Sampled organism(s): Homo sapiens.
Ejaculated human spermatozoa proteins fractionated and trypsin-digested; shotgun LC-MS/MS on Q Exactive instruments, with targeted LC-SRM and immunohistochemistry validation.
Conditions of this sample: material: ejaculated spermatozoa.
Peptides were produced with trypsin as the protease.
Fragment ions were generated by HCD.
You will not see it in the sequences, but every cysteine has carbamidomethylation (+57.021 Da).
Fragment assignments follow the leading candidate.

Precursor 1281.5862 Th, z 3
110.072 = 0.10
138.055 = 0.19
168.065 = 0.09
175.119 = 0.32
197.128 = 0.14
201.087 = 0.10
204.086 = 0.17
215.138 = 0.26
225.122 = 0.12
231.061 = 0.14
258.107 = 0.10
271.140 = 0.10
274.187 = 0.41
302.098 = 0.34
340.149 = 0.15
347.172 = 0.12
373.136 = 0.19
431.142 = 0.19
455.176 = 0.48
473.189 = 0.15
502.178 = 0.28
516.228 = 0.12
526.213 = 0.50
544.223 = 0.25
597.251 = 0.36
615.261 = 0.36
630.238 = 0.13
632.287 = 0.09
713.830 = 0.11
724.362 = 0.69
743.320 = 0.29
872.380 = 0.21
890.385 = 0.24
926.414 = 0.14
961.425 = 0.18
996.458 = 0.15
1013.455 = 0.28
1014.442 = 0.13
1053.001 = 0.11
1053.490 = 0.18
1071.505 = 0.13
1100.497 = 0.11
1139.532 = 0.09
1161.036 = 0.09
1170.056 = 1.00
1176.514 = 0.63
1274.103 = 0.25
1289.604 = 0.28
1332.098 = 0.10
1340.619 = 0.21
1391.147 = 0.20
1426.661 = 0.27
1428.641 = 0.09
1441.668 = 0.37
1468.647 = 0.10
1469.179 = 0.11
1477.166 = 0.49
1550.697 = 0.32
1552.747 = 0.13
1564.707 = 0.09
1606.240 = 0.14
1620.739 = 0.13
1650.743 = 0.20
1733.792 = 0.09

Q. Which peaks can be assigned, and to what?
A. 175.119 -> y1, 274.187 -> y2, 724.362 -> y6, 926.414 -> y8, 1013.455 -> y9, 1176.514 -> y10, 1289.604 -> y11, 1426.661 -> y12, 713.830 -> y12^2+, 1620.739 -> y14, 996.458 -> y17^2+, 1053.001 -> y18^2+, 1170.056 -> y20^2+, 1340.619 -> y23^2+, 1391.147 -> y24^2+, 1441.668 -> y25^2+, 1477.166 -> y26^2+, 473.189 -> b4, 544.223 -> b5, 615.261 -> b6, 743.320 -> b7, 890.385 -> b8, 961.425 -> b9, 1161.036 -> y20-H2O^2+, 1274.103 -> y22-H2O^2+, 1332.098 -> y23-NH3^2+, 1606.240 -> y28-NH3^2+, 225.122 -> b2-H2O, 340.149 -> b3-H2O, 455.176 -> b4-H2O, 526.213 -> b5-H2O, 597.251 -> b6-H2O, 872.380 -> b8-H2O, 215.138 -> a2, 516.228 -> a5, 231.061 -> DD internal, 258.107 -> DAA internal, 271.140 -> AAQ internal, 302.098 -> DDA internal, 347.172 -> AQF internal, 373.136 -> DDAA internal, 110.072 -> H immonium

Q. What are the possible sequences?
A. EIDDAAQFATTDPEPHLEELGHHIYSSDSSFEVR
Certainty: confident, 99%
Alternatives: nothing close